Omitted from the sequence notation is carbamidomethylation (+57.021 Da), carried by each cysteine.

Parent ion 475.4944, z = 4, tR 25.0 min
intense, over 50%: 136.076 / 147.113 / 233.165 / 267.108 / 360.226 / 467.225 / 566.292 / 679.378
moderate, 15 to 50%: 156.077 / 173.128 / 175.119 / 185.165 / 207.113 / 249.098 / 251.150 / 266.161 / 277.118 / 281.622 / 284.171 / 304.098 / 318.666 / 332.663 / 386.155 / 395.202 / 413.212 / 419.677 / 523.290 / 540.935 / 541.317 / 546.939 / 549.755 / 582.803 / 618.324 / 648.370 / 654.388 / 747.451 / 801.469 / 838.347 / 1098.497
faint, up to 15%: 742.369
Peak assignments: 147.11 y1 +K, 284.17 y2 +H, 413.21 y3 +E, 207.11 y3++, 541.32 y4 +K, 654.39 y5 +L, 801.47 y6 +F, 582.80 y9++ +SFE, 618.32 y10++ +A, 546.94 y13+++ +HEH, 332.66 b5++, 1098.50 b9, 549.76 b9++, 266.16 y2-H2O, 395.20 y3-H2O, 523.29 y4-H2O, 742.37 y12-H2O++, 233.17 a2
Top candidate: FLHEHASFEFLKEHK (high, 99%)
Elemental formula: C90H127N23O23
Monoisotopic mass: 1897.9475 Da
Explained intensity: 39%
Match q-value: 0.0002
Precursor neutral mass: 1897.948 Da
Order not shown by the fragments: F1-L2, H3-H5, S7-E9
Further peaks fit a co-eluting peptide: KKIDYVLVYER, charge 3, m/z 475.94; its peaks: 175.12 y1, 467.23 y3, 566.29 y4, 648.37 b5, 679.38 y5

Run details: Organism: Pocillopora acuta. Sample details: material: whole larvae (pool of 10); time: stage 4 settler. The protease used was trypsin. Fragmentation: HCD; instrument: Q Exactive HF.